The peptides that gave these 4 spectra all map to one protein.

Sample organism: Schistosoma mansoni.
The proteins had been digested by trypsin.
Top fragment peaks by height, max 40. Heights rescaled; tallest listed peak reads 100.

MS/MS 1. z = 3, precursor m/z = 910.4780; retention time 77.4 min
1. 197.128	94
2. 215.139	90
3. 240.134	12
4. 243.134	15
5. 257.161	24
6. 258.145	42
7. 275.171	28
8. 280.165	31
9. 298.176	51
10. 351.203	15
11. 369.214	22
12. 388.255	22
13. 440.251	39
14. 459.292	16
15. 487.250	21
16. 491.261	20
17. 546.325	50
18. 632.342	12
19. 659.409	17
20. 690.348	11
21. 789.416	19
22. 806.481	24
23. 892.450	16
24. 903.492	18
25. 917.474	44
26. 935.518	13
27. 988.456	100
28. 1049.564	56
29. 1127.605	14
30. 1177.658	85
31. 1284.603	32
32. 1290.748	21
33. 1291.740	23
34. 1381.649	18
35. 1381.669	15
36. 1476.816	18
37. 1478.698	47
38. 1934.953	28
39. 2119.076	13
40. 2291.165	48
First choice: EIPVTAAINDDNWIKNEFLSAIQK (0.99)
Marked peaks:
1. 197.128	94 [int. PV]
2. 215.139	90 [a2]
3. 240.134	12 [n/a]
4. 243.134	15 [b2]
5. 257.161	24 [y2-H2O]
6. 258.145	42 [y2-NH3]
7. 275.171	28 [y2]
8. 280.165	31 [int. PVT-H2O]
9. 298.176	51 [int. PVT]
10. 351.203	15 [n/a]
11. 369.214	22 [int. PVTA]
12. 388.255	22 [y3]
13. 440.251	39 [int. PVTAA]
14. 459.292	16 [y4]
15. 487.250	21 [n/a]
16. 491.261	20 [n/a]
17. 546.325	50 [y5]
18. 632.342	12 [n/a]
19. 659.409	17 [y6]
20. 690.348	11 [n/a]
21. 789.416	19 [n/a]
22. 806.481	24 [y7]
23. 892.450	16 [n/a]
24. 903.492	18 [n/a]
25. 917.474	44 [n/a]
26. 935.518	13 [y8]
27. 988.456	100 [n/a]
28. 1049.564	56 [y9]
29. 1127.605	14 [n/a]
30. 1177.658	85 [y10]
31. 1284.603	32 [n/a]
32. 1290.748	21 [y11]
33. 1291.740	23 [n/a]
34. 1381.649	18 [n/a]
35. 1381.669	15 [n/a]
36. 1476.816	18 [y12]
37. 1478.698	47 [n/a]
38. 1934.953	28 [y16]
39. 2119.076	13 [y18]
40. 2291.165	48 [y20]

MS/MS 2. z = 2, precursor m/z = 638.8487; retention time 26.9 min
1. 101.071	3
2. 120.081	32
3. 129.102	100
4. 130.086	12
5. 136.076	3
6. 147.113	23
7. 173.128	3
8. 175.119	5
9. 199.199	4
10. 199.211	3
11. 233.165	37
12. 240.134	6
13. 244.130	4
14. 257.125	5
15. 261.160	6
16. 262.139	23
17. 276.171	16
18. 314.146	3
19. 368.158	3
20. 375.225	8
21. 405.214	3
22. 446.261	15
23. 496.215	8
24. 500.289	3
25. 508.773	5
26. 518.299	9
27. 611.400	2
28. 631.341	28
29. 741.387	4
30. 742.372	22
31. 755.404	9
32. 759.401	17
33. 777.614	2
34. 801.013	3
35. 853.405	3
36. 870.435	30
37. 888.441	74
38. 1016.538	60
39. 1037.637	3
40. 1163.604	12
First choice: IFKEQGQALDK (0.99)
Marked peaks:
1. 101.071	3 [imm Q]
2. 120.081	32 [imm F]
3. 129.102	100 [y1-H2O]
4. 130.086	12 [y1-NH3]
5. 136.076	3 [n/a]
6. 147.113	23 [y1]
7. 173.128	3 [n/a]
8. 175.119	5 [n/a]
9. 199.199	4 [n/a]
10. 199.211	3 [n/a]
11. 233.165	37 [a2]
12. 240.134	6 [n/a]
13. 244.130	4 [y2-H2O]
14. 257.125	5 [int. GQA]
15. 261.160	6 [b2]
16. 262.139	23 [y2]
17. 276.171	16 [int. FK]
18. 314.146	3 [int. QGQ]
19. 368.158	3 [n/a]
20. 375.225	8 [y3]
21. 405.214	3 [int. FKE]
22. 446.261	15 [y4]
23. 496.215	8 [n/a]
24. 500.289	3 [b4-H2O]
25. 508.773	5 [y9++]
26. 518.299	9 [b4]
27. 611.400	2 [n/a]
28. 631.341	28 [y6]
29. 741.387	4 [y7-H2O]
30. 742.372	22 [y7-NH3]
31. 755.404	9 [n/a]
32. 759.401	17 [y7]
33. 777.614	2 [n/a]
34. 801.013	3 [n/a]
35. 853.405	3 [n/a]
36. 870.435	30 [y8-H2O]
37. 888.441	74 [y8]
38. 1016.538	60 [y9]
39. 1037.637	3 [n/a]
40. 1163.604	12 [y10]

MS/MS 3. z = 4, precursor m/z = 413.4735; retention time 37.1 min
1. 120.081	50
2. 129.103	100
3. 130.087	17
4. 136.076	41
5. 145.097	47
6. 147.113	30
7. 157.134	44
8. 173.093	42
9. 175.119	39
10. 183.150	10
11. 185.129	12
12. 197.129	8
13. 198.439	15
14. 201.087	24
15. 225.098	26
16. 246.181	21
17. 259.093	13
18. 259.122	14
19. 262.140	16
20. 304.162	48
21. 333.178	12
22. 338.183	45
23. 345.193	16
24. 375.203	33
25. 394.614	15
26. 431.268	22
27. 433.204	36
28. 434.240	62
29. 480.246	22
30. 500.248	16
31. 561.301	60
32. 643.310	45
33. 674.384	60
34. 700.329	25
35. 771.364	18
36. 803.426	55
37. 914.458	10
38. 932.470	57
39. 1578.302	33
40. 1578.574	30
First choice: SKFAITAEELKEER (0.98)
Marked peaks:
1. 120.081	50 [imm F]
2. 129.103	100 [n/a]
3. 130.087	17 [n/a]
4. 136.076	41 [n/a]
5. 145.097	47 [n/a]
6. 147.113	30 [n/a]
7. 157.134	44 [n/a]
8. 173.093	42 [n/a]
9. 175.119	39 [y1]
10. 183.150	10 [n/a]
11. 185.129	12 [n/a]
12. 197.129	8 [n/a]
13. 198.439	15 [n/a]
14. 201.087	24 [n/a]
15. 225.098	26 [n/a]
16. 246.181	21 [n/a]
17. 259.093	13 [n/a]
18. 259.122	14 [n/a]
19. 262.140	16 [n/a]
20. 304.162	48 [y2]
21. 333.178	12 [n/a]
22. 338.183	45 [n/a]
23. 345.193	16 [b3-H2O]
24. 375.203	33 [n/a]
25. 394.614	15 [n/a]
26. 431.268	22 [n/a]
27. 433.204	36 [y3]
28. 434.240	62 [b4]
29. 480.246	22 [b9-H2O++]
30. 500.248	16 [n/a]
31. 561.301	60 [y4]
32. 643.310	45 [n/a]
33. 674.384	60 [y5]
34. 700.329	25 [n/a]
35. 771.364	18 [n/a]
36. 803.426	55 [y6]
37. 914.458	10 [y7-H2O]
38. 932.470	57 [y7]
39. 1578.302	33 [n/a]
40. 1578.574	30 [n/a]

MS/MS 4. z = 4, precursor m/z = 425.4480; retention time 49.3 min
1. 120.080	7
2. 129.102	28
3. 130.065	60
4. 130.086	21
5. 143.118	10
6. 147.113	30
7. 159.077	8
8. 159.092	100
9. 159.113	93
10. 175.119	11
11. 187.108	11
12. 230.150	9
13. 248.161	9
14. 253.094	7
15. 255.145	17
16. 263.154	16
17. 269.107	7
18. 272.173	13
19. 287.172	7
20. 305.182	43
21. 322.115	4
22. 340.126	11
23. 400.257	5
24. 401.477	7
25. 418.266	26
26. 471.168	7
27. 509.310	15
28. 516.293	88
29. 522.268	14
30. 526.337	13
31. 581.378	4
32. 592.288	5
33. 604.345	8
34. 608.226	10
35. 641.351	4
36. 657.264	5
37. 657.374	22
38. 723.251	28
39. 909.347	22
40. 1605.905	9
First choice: SVSDHMHDWWLGTK (0.99)
Marked peaks:
1. 120.080	7 [n/a]
2. 129.102	28 [y1-H2O]
3. 130.065	60 [n/a]
4. 130.086	21 [y1-NH3]
5. 143.118	10 [n/a]
6. 147.113	30 [y1]
7. 159.077	8 [int. GT]
8. 159.092	100 [imm W]
9. 159.113	93 [a2]
10. 175.119	11 [n/a]
11. 187.108	11 [b2]
12. 230.150	9 [y2-H2O]
13. 248.161	9 [y2]
14. 253.094	7 [int. DH]
15. 255.145	17 [n/a]
16. 263.154	16 [n/a]
17. 269.107	7 [int. HM]
18. 272.173	13 [n/a]
19. 287.172	7 [y3-H2O]
20. 305.182	43 [y3]
21. 322.115	4 [int. SDH-H2O]
22. 340.126	11 [int. SDH]
23. 400.257	5 [y4-H2O]
24. 401.477	7 [n/a]
25. 418.266	26 [y4]
26. 471.168	7 [int. SDHM]
27. 509.310	15 [n/a]
28. 516.293	88 [n/a]
29. 522.268	14 [n/a]
30. 526.337	13 [n/a]
31. 581.378	4 [n/a]
32. 592.288	5 [n/a]
33. 604.345	8 [y5]
34. 608.226	10 [n/a]
35. 641.351	4 [n/a]
36. 657.264	5 [b6]
37. 657.374	22 [n/a]
38. 723.251	28 [n/a]
39. 909.347	22 [b8]
40. 1605.905	9 [n/a]

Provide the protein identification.
Malate dehydrogenase (G4V7Z7).

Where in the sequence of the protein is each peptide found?
IFKEQGQALDK (108-118), EIPVTAAINDDNWIKNEFLSAIQK (206-229), SVSDHMHDWWLGTK (249-262), SKFAITAEELKEER (310-323).

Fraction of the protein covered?
In residues: 63 of 329, or 19%.